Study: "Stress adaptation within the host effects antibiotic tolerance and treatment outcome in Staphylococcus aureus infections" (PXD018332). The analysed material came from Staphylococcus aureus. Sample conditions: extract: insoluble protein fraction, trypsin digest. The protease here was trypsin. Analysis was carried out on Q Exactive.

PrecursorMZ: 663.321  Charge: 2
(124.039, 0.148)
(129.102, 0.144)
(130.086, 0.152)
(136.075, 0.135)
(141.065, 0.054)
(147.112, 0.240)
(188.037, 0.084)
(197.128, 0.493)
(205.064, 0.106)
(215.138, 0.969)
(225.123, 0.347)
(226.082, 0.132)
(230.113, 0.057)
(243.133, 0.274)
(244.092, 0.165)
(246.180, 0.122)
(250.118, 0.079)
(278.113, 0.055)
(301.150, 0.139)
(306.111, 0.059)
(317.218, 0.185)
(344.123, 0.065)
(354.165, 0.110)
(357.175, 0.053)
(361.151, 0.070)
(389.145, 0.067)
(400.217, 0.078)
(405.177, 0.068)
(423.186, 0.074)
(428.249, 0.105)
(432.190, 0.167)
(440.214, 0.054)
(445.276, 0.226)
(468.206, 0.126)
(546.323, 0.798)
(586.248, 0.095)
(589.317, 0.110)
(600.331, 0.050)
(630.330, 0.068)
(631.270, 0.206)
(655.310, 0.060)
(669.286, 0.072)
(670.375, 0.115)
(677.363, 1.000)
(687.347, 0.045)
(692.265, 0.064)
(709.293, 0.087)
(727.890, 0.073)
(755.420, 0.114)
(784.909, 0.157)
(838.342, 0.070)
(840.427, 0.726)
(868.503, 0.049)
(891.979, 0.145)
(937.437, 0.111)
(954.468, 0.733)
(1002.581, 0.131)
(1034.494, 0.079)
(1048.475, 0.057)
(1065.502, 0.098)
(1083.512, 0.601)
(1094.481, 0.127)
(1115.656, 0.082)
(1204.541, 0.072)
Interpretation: ELENYMTQAVK
Conf.: confident, 99%
Mods: none
Bond coverage: 9 of 10
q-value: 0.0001
Source protein: Carbamoyl phosphate synthase large chain (carB, P63739)
Residues: 725-735
Protein's organism: Staphylococcus aureus
Peak labels:
- 147.112: y1 +K
- 246.180: y2 +V
- 317.218: y3 +A
- 445.276: y4 +Q
- 546.323: y5 +T
- 677.363: y6 +M
- 840.427: y7 +Y
- 954.468: y8 +N
- 1083.512: y9 +E
- 243.133: b2 +EL
- 129.102: y1-H2O
- 130.086: y1-NH3
- 428.249: y4-NH3
- 937.437: y8-NH3
- 1065.502: y9-H2O
- 225.123: b2-H2O
- 354.165: b3-H2O
- 468.206: b4-H2O
- 631.270: b5-H2O
- 215.138: a2
- 226.082: internal EN-H2O
- 230.113: internal TQ
- 244.092: internal EN
- 250.118: internal NY-CO
- 278.113: internal NY
- 301.150: internal TQA
- 357.175: internal LEN
- 361.151: internal MTQ
- 400.217: internal TQAV
- 432.190: internal MTQA
- 136.075: Imm-Y